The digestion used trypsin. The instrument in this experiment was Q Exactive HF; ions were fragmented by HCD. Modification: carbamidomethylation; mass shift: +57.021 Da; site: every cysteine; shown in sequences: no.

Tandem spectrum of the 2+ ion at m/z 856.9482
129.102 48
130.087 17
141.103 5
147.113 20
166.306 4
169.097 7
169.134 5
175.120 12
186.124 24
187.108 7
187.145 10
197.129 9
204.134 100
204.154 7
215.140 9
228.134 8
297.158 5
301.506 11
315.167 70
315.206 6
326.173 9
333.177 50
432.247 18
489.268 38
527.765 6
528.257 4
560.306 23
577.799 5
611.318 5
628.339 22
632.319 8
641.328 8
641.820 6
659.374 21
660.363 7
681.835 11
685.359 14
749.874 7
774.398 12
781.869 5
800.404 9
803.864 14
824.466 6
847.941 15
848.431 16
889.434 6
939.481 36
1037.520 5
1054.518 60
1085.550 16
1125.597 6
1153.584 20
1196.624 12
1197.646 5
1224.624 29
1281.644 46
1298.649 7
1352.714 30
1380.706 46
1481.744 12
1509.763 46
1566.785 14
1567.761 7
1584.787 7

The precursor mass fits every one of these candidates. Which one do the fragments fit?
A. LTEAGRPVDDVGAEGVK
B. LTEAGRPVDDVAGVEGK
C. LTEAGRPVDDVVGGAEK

B, i.e. LTEAGRPVDDVAGVEGK. Ion types: b and y; matched: 21 for A, 27 for B and 18 for C.

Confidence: secure, 99%
Fragment annotation:
ion	m/z
y1	147.11
y2	204.13
y3	333.18
y4	432.25
y5	489.27
y6	560.31
y7	659.37
y8	774.40
y9	889.43
y11	1085.55
y13	1298.65
y14(2+)	685.36
y15(2+)	749.87
y16(2+)	800.40
b2	215.14
b6	628.34
b8	824.47
b9	939.48
b10	1054.52
b10(2+)	527.77
b11	1153.58
b12	1224.62
b13	1281.64
b13(2+)	641.33
b14	1380.71
b15	1509.76
b16	1566.79
y1-H2O	129.10
y1-NH3	130.09
y2-H2O	186.12
y2-NH3	187.11
y3-H2O	315.17
y15-NH3	1481.74
b2-H2O	197.13
b3-H2O	326.17
b6-NH3	611.32
b13-H2O(2+)	632.32
a2	187.15
a11	1125.60
a12	1196.62
a14	1352.71
prec-H2O(2+)	847.94
prec-NH3(2+)	848.43
int. VAG	228.13